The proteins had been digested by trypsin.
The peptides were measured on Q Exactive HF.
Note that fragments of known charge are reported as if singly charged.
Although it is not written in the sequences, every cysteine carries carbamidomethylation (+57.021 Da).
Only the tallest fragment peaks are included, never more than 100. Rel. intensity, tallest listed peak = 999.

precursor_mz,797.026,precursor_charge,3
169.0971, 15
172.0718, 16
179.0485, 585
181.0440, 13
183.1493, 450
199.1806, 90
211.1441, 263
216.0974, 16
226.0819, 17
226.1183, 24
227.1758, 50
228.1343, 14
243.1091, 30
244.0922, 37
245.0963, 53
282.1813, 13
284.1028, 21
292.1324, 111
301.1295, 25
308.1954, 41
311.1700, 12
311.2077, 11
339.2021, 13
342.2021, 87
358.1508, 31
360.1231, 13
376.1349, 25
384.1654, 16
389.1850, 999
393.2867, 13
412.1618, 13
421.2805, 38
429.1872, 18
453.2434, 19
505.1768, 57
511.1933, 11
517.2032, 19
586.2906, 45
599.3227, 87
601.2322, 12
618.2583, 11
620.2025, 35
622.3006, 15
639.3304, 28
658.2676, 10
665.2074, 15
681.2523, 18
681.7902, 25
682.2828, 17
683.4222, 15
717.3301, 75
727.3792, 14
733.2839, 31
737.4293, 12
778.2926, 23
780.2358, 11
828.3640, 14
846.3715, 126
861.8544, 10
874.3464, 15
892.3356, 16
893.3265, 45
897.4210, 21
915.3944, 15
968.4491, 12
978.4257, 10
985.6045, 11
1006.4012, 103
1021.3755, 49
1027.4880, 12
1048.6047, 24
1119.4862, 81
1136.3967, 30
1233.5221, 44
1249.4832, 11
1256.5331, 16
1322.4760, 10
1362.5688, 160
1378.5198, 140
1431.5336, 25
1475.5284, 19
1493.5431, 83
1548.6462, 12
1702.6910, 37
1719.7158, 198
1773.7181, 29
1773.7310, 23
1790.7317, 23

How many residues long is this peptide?
A total of 20 residues.

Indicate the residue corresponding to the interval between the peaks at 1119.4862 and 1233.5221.
gap=114.0359; residue=asparagine (N); residue mass=114.0429

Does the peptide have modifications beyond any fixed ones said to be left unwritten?
Yes. Modification list: oxidation on M5.

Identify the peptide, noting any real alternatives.
* IIDPM[Oxidation]MECLNEWNGAPIPIC [fairly confident]

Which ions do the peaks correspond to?
169.0971: int AP
172.0718: int NG
179.0485: y1
183.1493: int PI-CO
199.1806: a2
211.1441: int PI
216.0974: int NE-CO
226.0819: int NE-H2O
226.1183: int GAP
227.1758: b2
228.1343: int LN
243.1091: int NGA
244.0922: int NE
245.0963: int PM[Oxidation]
282.1813: int API
292.1324: y2
301.1295: int WN
308.1954: int PIP
339.2021: int GAPI
342.2021: b3
358.1508: int WNG
360.1231: int DPM[Oxidation]
376.1349: int PM[Oxidation]M
389.1850: y3
421.2805: int PIPI
429.1872: int WNGA
505.1768: int PM[Oxidation]ME
517.2032: int ECLN
586.2906: b5
599.3227: y5
665.2074: int PM[Oxidation]MEC
717.3301: b6
727.3792: y7
778.2926: int PM[Oxidation]MECL
828.3640: b7-H2O
846.3715: b7
1006.4012: b8
1119.4862: b9
1233.5221: b10
1362.5688: b11
1548.6462: b12
1702.6910: b14-NH3
1719.7158: b14
1773.7310: b15-NH3

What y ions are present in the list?
y1, y2, y3, y5 and y7.